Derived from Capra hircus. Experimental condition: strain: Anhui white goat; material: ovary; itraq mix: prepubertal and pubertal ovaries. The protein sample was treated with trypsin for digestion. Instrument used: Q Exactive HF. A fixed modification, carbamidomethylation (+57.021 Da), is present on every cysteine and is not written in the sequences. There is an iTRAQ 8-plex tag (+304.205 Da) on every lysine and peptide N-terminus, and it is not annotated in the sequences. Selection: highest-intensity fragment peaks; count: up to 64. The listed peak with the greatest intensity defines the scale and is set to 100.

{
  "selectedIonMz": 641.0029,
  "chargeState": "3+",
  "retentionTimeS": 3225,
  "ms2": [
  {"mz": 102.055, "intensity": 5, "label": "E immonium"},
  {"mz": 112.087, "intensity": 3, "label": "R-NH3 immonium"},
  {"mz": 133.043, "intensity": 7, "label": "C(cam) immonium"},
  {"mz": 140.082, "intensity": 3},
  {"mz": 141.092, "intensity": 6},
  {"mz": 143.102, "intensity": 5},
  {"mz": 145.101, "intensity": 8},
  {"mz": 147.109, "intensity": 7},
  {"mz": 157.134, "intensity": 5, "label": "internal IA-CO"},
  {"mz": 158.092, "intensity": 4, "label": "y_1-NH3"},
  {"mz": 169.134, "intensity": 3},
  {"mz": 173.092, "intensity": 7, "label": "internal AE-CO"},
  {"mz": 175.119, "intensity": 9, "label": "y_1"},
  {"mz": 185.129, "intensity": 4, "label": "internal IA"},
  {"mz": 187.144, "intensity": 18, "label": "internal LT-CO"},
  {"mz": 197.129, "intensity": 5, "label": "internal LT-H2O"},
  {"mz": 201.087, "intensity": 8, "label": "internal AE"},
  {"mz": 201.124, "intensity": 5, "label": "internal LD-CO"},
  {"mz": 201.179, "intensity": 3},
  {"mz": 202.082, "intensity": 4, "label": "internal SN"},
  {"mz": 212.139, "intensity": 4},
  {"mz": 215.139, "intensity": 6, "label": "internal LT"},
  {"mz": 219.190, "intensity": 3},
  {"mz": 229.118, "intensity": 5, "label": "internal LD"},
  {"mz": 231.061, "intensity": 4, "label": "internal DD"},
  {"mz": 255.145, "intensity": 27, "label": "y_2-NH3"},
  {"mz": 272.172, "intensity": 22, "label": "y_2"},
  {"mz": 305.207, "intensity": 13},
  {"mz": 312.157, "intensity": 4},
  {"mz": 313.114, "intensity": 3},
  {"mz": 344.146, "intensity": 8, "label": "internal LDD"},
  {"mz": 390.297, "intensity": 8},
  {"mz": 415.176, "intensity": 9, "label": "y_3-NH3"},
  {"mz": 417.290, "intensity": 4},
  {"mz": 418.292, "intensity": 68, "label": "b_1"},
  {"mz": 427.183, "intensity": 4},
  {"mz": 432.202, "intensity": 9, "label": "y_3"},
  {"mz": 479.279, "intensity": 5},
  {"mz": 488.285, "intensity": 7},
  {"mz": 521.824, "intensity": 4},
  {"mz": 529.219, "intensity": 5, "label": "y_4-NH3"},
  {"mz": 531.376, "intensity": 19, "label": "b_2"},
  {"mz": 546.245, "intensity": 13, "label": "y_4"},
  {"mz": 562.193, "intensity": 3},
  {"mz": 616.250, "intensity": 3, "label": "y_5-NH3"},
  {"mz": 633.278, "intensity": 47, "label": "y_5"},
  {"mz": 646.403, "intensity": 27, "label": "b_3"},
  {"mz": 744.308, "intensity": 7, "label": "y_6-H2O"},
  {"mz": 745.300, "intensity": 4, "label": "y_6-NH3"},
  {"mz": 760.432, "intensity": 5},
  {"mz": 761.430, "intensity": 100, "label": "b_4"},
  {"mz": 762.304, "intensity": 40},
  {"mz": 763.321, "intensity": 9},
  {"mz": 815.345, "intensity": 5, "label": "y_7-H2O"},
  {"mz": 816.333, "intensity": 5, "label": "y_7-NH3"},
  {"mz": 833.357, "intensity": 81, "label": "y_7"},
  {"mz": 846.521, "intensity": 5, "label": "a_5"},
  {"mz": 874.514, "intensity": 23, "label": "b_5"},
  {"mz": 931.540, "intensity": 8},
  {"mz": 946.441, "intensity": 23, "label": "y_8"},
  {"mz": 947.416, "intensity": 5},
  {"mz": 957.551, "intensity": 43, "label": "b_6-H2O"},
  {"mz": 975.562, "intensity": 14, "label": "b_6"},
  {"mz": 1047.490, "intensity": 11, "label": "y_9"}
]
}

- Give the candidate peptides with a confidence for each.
  #1 ILDDLTIAESNCPR | secure

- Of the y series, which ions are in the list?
  y1, y2, y3, y4, y5, y7, y8 and y9.

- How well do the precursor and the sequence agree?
  The deviation from the calculated m/z of 641.0049 is -3.2 ppm.

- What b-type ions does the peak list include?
  b1, b2, b3, b4, b5 and b6.

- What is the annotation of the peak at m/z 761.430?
  The ion b_4 gives the peak at m/z 761.430; it corresponds to the first 4 residues (ILDD), charge 1+.